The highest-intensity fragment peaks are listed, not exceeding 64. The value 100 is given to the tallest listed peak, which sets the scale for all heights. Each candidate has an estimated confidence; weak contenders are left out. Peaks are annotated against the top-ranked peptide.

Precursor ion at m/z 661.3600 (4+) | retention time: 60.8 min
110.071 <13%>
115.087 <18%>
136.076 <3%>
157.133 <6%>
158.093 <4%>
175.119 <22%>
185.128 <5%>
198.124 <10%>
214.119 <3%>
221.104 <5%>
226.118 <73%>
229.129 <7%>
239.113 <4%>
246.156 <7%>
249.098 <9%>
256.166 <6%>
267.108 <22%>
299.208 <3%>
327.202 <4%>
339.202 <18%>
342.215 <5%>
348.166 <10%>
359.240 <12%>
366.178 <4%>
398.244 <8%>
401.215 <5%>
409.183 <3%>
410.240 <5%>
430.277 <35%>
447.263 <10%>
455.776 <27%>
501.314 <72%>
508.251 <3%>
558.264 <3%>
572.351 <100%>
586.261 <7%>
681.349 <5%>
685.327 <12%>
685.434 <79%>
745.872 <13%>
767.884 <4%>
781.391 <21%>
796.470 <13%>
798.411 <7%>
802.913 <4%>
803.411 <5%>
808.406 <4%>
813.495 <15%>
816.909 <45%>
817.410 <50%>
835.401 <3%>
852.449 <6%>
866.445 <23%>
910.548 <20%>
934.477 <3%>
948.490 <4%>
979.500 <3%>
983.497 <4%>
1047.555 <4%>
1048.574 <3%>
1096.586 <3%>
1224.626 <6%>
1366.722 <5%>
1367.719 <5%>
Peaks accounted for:
- y1 +R, 175.119
- y2 +A, 246.156
- y3 +L, 359.240
- y4 +A, 430.277
- y5 +A, 501.314
- y6 +A, 572.351
- y7 +L, 685.434
- y8 +Q, 813.495
- y9 +P, 910.548
- y9^2, 455.776
- b2 +HE, 267.108
- b3 +V, 366.178
- b5 +GY, 586.261
- b6 +V, 685.327
- b7 +L, 798.411
- b9 +GQ, 983.497
- b10 +L, 1096.586
- b11 +Q, 1224.626
- b12^2 +H, 681.349
- b13^2 +E, 745.872
- b14^2 +A, 781.391
- b15^2 +A, 816.909
- b16^2 +V, 866.445
- y1-NH3, 158.093
- y2-NH3, 229.129
- y3-NH3, 342.215
- y8-NH3, 796.470
- y9-NH3^2, 447.263
- b2-H2O, 249.098
- b3-H2O, 348.166
- a2, 239.113
- a5, 558.264
- int. LA-CO, 157.133
- int. LA, 185.128
- int. PQ-CO, 198.124
- int. AAA, 214.119
- int. PQ, 226.118
- int. LAA, 256.166
- int. LAAA, 327.202
- int. PQL, 339.202
- int. HEAA, 409.183
- int. PQLA, 410.240
- int. LQHE, 508.251
- imm H, 110.071
- imm Y, 136.076
- b15^2 13C, 817.410
Putative peptide: HEVGYVLGQLQHEAAVPQLAAALAR as its M+1 isotope
Match confidence: 0.90
Alternatives: n/a
Explained intensity: 90% | Taxon: Homo sapiens | Precursor neutral mass: 2641.411 Da (M+1 peak)

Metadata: The material is from Homo sapiens. Digest: trypsin. The peptide ions were fragmented by HCD.